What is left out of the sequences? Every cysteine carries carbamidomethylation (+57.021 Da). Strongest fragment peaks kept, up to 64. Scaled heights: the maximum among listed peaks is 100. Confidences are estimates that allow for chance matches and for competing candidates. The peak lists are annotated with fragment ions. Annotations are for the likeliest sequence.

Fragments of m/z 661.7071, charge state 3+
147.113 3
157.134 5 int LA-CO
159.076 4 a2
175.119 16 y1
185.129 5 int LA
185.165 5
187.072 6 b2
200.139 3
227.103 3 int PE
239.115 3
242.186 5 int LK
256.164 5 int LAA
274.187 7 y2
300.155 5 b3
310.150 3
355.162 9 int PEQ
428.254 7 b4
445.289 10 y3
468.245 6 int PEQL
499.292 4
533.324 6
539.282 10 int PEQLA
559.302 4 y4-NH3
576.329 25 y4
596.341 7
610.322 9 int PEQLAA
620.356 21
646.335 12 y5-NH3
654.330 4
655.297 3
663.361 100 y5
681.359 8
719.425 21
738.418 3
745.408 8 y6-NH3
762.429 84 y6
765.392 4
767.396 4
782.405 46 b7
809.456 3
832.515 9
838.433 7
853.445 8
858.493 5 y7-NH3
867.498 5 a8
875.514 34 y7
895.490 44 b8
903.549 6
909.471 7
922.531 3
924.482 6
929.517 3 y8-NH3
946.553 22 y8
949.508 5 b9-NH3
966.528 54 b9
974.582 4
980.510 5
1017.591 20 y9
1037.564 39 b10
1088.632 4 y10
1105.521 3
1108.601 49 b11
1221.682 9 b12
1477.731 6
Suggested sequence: GELKPEQLAAALVSMK[+43.0058]VR, probability 90%
Formula: C86H151N25O26S; Intensity explained: 80%; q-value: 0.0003; Protein match: Anthranilate phosphoribosyltransferase (trpD, A0A3R8Z0A7); Taxon: Enterobacter cloacae; Observed mass: 1982.099 Da

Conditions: The sample under study is from Enterobacter cloacae. Peptides were produced with trypsin as the protease. Acquisition was done on Q Exactive Plus. Note that fragments of known charge are reported as if singly charged.